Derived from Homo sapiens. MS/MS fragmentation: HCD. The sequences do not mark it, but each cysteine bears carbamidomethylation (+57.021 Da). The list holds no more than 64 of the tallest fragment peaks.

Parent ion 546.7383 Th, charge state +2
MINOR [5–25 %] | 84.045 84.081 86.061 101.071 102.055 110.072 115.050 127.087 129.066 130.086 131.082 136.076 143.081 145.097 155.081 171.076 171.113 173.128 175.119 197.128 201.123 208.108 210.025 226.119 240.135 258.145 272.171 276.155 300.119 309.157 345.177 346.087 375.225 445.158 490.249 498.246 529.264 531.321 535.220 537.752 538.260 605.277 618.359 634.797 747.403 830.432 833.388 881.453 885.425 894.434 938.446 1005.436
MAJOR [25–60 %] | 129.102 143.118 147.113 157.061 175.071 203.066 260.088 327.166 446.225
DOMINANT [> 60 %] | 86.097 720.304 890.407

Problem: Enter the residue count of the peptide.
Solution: Residues: 10.

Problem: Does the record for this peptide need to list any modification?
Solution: No.

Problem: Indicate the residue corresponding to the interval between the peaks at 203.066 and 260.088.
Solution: Difference 57.022, in line with glycine (G) (residue mass 57.021).

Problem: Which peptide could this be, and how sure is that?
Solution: SDGLDDDVEK [99%]

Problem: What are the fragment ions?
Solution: y6 at 720.30; imm(L/I) at 86.10; y8 at 890.41; b2 at 203.07; a2 at 175.07; b3 at 260.09; y1 at 147.11; y1-H2O at 129.10; GL-CO internal at 143.12; imm(K-NH3) at 84.08; y5 at 605.28; y2 at 276.16; y2-H2O at 258.15; y1-NH3 at 130.09; y7 at 833.39; y4 at 490.25; y3 at 375.23; DDD internal at 346.09; imm(E-H2O) at 84.05; GL internal at 171.11; imm(E) at 102.06; y9 at 1005.44; DDDV internal at 445.16

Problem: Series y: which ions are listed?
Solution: y1, y2, y3, y4, y5, y6, y7, y8 and y9.

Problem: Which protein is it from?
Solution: Collagen alpha-6(VI) chain (COL6A6, A6NMZ7), residues 1303 to 1312.

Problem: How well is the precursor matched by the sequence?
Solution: The deviation from the calculated m/z of 546.7382 is +0.2 ppm.